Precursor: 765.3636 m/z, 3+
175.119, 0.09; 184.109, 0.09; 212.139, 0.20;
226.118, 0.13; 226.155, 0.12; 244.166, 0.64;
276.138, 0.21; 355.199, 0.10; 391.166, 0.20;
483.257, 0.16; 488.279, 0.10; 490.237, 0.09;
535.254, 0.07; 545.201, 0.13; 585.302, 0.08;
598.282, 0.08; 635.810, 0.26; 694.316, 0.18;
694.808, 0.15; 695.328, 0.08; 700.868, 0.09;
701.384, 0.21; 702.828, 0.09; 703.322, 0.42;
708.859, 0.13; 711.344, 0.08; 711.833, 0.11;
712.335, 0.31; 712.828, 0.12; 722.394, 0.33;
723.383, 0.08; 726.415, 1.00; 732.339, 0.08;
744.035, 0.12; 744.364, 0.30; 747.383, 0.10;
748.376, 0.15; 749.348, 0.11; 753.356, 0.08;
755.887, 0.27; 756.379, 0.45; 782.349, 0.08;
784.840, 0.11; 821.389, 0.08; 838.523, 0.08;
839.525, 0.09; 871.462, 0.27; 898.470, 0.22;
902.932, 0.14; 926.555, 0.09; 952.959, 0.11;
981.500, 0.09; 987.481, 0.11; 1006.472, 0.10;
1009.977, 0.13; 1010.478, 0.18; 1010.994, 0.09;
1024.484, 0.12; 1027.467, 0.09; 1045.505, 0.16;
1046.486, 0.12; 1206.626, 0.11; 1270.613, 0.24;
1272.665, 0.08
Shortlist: {"M[Oxidation]KDVYEKNPQM[Oxidation]GDPGSLQPK": "99%"}
Chemical formula: C97H156N26O34S2 | Error: -1.3 ppm | Share of listed intensity explained: 48% | Cleavages seen: 10 of 19 | Source protein: Formin-binding protein 1-like (FNBP1L, Q5T0N5) | Residues: 431-450 | Protein's organism: Homo sapiens | Precursor neutral mass: 2293.069 Da
Annotation: b_2-CH4SO+ (212.139), y_2-H2O+ (226.155), y_2+ (244.166), b_2+ (276.138), y_3-NH3+ (355.199), b_3+ (391.166), int PGSLQ (483.257), b_4+ (490.237), int YEKN (535.254), int PQM[Oxidation]GD (545.201), y_12++ (635.810), y_7+ (726.415), precursor-CH4SO+++ (744.035), y_14-NH3++ (748.376), b_6+ (782.349), b_13++ (784.840), y_15++ (821.389), y_9+ (898.470), y_16++ (902.932), y_10-CH4SO+ (981.500), b_8-H2O+ (1006.472), y_18++ (1009.977), y_18++ 13C (1010.478), b_8+ (1024.484), y_10+ (1045.505), y_12+ (1270.613)

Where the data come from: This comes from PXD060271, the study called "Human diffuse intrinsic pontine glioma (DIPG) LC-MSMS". Sample organism: Homo sapiens. The proteins had been digested by trypsin. The mass spectrometer used was Q Exactive HF, with HCD as the fragmentation method.